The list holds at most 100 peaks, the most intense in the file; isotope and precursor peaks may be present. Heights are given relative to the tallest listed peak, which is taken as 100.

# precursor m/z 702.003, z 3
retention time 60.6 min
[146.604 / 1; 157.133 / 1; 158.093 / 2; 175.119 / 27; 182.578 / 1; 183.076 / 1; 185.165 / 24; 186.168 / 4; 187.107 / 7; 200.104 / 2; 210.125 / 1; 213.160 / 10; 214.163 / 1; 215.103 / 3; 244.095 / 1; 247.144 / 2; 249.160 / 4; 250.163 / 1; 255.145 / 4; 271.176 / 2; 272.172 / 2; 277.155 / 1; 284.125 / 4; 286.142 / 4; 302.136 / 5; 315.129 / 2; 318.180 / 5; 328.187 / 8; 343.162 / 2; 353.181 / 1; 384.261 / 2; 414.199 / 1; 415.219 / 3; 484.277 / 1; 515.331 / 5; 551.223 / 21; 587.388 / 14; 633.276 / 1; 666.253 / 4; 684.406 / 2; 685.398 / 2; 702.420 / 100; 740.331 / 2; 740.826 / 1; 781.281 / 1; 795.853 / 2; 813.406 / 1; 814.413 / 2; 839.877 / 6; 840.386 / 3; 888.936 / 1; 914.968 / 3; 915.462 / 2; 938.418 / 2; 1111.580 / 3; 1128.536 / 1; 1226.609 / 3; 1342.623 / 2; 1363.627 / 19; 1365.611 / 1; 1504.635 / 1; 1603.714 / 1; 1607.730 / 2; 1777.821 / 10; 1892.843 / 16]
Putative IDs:
1. LVDVAQDVIVRDDDCGTDR | 0.90
Modifications: none
Monoisotopic mass: 2102.9902 Da
Bonds covered: 7 of 18
Organism: Priestia megaterium
Precursor neutral mass: 2102.987 Da
Order not fixed by the main ion series: L1-V2, V4-D7, V8-D12, C15-D18
Marked peaks:
175.119	y1+
185.165	a2+
551.223	y5+
1363.627	y12+
213.160	b2+
328.187	b3+
187.107	internal-VD-CO
666.253	y6+
186.168	a2+ iso1
286.142	internal-DVA
215.103	internal-VD
315.129	internal-AQD
158.093	y1-NH3+
200.104	internal-AQ
343.162	internal-QDV
214.163	b2+ iso1
414.199	internal-DVAQ
781.281	y7+
244.095	internal-QD

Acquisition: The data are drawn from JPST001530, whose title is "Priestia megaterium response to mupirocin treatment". organism=Priestia megaterium NBRC 15308 = ATCC 14581. Sample conditions: strain: NBRC 15308 (ATCC 14581). The sample was digested using trypsin. Run on Q Exactive.